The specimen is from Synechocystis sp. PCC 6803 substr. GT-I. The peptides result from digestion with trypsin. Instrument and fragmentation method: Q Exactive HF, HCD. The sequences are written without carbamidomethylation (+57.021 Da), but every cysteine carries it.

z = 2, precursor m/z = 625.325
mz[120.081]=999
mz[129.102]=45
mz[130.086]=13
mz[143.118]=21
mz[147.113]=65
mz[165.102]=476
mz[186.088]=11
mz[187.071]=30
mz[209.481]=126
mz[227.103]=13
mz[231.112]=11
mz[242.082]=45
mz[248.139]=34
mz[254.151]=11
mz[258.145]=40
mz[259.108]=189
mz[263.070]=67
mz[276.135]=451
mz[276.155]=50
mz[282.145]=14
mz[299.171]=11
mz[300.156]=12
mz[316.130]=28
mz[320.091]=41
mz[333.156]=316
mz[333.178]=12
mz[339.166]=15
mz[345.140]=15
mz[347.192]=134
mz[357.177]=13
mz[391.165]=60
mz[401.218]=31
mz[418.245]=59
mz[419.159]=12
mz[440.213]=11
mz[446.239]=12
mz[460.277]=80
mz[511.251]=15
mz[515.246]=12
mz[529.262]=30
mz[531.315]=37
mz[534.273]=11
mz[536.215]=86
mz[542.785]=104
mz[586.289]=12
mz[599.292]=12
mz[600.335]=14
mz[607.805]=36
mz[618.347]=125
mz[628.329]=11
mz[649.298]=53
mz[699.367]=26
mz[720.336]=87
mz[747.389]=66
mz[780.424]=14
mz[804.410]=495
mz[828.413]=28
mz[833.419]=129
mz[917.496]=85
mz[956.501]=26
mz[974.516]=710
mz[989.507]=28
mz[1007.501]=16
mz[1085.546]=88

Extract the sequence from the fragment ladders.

Neutral mass 1248.635 Da (precursor m/z 625.325, 2+).

Starting from water plus a proton (19.018), the y series reads from the C-terminus:
y1 147.113: +128.095 = K
y2 276.155: +129.042 = E
y3 347.192: +71.037 = A
y4 460.277: +113.085 = L/I
y5 531.315: +71.038 = A
y6 618.347: +87.032 = S
y7 747.389: +129.042 = E
y8 804.410: +57.021 = G
y9 917.496: +113.086 = L/I
y10 974.516: +57.020 = G
MH+ exceeds the last y ion by 275.13, corresponding to a gap that could be F + Q, or K + M(+15.99)

b ladder, read from the N-terminal end, beginning with a proton (1.007):
b2 276.135: +275.128 = a gap that could be F + Q, or K + M(+15.99)
b3 333.156: +57.021 = G
b4 446.239: +113.083 = L/I

That gives [275.128]GLGESALAEK; these steps do not settle the rest. Each L may be isoleucine.

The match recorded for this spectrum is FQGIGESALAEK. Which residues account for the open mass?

- FQ: calculated 275.127, observed 275.128
Calculated mass 1248.635 Da; observed 1248.635 Da.

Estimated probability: 99%
Ion assignments: 120.081 imm F, 129.102 y1-H2O, 130.086 y1-NH3, 147.113 y1, 186.088 internal QG, 187.071 internal GE, 248.139 a2, 258.145 y2-H2O, 259.108 b2-NH3, 276.135 b2, 276.155 y2, 282.145 internal IGE-H2O, 299.171 internal QGI, 300.156 internal IGE, 316.130 b3-NH3, 333.156 b3, 345.140 internal GESA, 347.192 y3, 357.177 internal GIGE, 418.245 a4, 446.239 b4, 460.277 y4, 531.315 y5, 542.785 y11-H2O++, 600.335 y6-H2O, 618.347 y6, 747.389 y7, 804.410 y8, 917.496 y9, 974.516 y10